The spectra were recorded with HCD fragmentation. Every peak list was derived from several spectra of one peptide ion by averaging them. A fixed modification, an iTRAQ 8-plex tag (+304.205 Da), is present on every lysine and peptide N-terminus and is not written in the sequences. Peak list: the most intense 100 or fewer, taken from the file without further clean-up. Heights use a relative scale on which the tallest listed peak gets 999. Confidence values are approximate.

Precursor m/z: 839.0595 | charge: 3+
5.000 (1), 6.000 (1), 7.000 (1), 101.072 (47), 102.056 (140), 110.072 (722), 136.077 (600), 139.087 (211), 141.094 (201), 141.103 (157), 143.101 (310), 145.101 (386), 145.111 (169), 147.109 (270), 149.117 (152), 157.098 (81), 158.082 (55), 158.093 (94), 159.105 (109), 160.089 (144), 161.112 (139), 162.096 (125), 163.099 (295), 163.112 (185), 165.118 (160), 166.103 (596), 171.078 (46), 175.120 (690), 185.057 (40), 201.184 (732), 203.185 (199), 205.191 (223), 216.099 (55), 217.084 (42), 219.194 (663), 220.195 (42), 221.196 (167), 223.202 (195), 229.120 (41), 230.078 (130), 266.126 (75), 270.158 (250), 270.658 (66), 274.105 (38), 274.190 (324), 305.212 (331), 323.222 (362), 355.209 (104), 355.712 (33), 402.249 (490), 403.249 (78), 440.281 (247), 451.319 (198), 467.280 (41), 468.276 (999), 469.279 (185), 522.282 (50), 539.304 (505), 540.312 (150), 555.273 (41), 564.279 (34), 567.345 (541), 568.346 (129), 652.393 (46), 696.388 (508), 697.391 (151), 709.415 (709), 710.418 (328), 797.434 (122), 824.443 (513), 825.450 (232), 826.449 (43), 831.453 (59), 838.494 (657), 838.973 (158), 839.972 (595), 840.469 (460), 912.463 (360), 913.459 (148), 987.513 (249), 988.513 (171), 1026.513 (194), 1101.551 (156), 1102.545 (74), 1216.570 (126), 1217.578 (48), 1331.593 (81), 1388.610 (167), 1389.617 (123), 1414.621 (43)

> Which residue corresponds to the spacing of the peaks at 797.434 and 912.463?
The observed gap, 115.029, agrees with the residue mass of aspartate (D), 115.027.

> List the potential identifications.
YVETDNTGDDNYDGLHQVR
Match probability: 99%

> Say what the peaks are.
101.07: Q immonium, 102.06: E immonium, 110.07: H immonium, 136.08: Y immonium, 158.09: y1-NH3, 175.12: y1, 216.10: NT internal, 217.08: TD internal, 229.12: VE internal, 230.08: DN internal, 266.13: HQ internal, 270.16: y4++, 270.66: y4++ 13C, 274.11: TGD internal, 274.19: y2, 305.21: intact tag, 355.21: y6++, 355.71: y6++ 13C, 402.25: y3, 403.25: y3 13C, 440.28: a1, 468.28: b1, 469.28: b1 13C, 522.28: y4-NH3, 539.30: y4, 540.31: y4 13C, 567.35: b2, 568.35: b2 13C, 652.39: y5, 696.39: b3, 697.39: b3 13C, 709.42: y6, 710.42: y6 13C, 797.43: b4, 824.44: y7, 825.45: y7 13C, 826.45: y7 13C2, 912.46: b5, 913.46: b5 13C, 987.51: y8, 988.51: y8 13C, 1026.51: b6, 1101.55: y9, 1102.55: y9 13C, 1216.57: y10, 1217.58: y10 13C, 1331.59: y11, 1388.61: y12, 1389.62: y12 13C, 1414.62: b10

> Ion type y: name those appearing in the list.
y1, y2, y3, y4, y5, y6, y7, y8, y9, y10, y11 and y12.

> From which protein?
Dimethyl sulfoxide reductase DmsA (dmsA, P18775), residues 84 to 102.

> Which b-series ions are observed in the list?
b1, b2, b3, b4, b5, b6 and b10.